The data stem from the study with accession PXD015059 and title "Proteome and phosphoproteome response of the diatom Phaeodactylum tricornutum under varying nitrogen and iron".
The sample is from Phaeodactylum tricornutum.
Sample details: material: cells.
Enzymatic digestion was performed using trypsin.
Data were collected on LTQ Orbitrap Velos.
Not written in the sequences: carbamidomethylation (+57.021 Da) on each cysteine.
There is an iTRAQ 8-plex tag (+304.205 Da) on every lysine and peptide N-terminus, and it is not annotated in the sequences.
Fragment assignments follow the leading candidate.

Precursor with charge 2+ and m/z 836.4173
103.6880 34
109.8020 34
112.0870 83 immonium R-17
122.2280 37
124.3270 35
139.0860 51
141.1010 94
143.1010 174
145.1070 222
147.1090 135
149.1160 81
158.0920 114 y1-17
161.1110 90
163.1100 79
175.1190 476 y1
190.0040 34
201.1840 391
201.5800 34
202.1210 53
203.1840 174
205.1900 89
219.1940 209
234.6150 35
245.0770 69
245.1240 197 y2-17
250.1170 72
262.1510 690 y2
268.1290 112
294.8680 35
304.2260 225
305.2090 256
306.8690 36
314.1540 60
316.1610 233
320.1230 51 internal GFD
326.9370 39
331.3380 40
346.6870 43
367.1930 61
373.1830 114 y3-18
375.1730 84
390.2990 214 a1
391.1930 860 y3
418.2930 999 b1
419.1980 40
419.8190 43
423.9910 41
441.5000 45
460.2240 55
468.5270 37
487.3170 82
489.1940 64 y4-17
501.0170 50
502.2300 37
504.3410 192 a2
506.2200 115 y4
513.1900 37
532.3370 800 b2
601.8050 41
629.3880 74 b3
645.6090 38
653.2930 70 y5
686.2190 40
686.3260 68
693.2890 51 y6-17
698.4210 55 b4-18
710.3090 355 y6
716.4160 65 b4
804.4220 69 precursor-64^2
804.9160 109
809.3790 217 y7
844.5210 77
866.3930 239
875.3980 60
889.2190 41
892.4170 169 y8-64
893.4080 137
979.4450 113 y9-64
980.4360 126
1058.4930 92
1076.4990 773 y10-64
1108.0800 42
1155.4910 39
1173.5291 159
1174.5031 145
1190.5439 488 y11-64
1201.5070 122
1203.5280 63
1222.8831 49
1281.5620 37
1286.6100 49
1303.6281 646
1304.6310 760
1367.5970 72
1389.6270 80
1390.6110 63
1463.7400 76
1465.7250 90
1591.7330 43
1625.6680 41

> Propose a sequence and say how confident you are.
LNPSM(+15.99)VGFDESR
Confidence: 99%

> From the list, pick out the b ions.
b1, b2, b3 and b4.